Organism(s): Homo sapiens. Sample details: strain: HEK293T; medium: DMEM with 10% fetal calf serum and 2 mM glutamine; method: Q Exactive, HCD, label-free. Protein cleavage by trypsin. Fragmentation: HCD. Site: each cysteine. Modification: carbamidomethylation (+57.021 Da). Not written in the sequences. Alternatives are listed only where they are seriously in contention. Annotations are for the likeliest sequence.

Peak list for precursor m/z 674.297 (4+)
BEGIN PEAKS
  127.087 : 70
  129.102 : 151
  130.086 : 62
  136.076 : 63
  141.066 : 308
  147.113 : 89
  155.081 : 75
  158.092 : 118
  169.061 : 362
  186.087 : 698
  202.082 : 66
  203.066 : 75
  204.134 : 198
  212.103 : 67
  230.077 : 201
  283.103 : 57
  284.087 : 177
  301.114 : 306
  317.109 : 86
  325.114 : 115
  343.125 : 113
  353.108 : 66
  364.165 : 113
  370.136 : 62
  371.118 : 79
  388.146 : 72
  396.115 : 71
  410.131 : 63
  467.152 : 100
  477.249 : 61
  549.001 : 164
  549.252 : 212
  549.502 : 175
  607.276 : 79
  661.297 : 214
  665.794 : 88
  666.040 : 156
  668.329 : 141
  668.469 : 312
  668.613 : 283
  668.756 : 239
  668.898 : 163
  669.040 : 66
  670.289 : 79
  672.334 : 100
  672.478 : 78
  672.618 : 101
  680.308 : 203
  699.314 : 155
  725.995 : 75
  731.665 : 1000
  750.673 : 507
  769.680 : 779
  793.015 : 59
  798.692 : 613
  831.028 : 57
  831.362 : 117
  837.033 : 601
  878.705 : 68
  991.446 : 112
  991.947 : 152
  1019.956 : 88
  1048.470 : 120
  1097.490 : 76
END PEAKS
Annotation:
147.113  y1
204.134  y2
364.165  y3
477.249  y4
607.276  y9^2
991.446  y16^2
661.297  y16^3
1019.956  y17^2
680.308  y17^3
1048.470  y18^2
699.314  y18^3
731.665  y19^3
750.673  y20^3
769.680  y21^3
798.692  y22^3
837.033  y23^3
186.087  b2
301.114  b3
388.146  b4
129.102  y1-H2O
130.086  y1-NH3
169.061  b2-NH3
283.103  b3-H2O
284.087  b3-NH3
370.136  b4-H2O
371.118  b4-NH3
158.092  a2
127.087  int(GP-CO)
155.081  int(GP)
202.082  int(SGG)
203.066  int(DS)
212.103  int(GGP)
230.077  int(ND)
317.109  int(NDS)
136.076  imm Y
991.947  y16^2+i
Likeliest peptide: ANDSGGPGGPSPSERDRQYCELCGK
Confidence: 99%
Modifications: only the fixed ones
Theoretical neutral mass: 2693.1558 Da
Source protein: Egl nine homolog 1 (EGLN1, Q9GZT9)
Protein positions: 2-26
Precursor neutral mass: 2693.159 Da
Residues the ladder does not order: A1-N2, P10-D16, R17-E21